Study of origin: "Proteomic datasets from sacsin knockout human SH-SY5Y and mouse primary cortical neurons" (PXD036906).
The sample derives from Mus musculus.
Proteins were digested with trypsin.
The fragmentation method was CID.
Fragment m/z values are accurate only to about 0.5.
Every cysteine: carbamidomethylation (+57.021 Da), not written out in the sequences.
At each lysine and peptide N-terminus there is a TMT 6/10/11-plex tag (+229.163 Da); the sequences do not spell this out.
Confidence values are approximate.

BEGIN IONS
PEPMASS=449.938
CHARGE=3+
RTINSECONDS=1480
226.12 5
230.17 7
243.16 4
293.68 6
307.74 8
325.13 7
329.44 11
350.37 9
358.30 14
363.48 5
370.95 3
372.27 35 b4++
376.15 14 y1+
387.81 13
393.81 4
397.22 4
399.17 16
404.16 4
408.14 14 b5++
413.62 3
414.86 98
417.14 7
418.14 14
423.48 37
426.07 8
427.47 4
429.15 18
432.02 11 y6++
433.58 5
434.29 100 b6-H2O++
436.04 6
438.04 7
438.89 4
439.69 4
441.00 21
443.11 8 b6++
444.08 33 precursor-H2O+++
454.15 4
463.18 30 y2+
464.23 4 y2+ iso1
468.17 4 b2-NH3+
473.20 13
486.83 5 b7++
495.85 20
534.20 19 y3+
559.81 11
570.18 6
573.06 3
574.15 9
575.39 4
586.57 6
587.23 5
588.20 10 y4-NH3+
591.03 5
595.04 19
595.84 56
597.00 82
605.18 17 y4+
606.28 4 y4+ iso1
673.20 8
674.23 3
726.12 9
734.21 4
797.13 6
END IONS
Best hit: VREEAASK 0.99
PTMs: only the fixed ones
Formula: C52[13C]8H104N14[15N]2O18
Calculated mass: 1346.7924 Da
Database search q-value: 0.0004
From protein: Nuclear receptor corepressor 1 (Ncor1, Q60974)
Residues: 1211-1218
Measured neutral mass: 1346.792 Da
Residues whose order the peaks leave open: V1-R2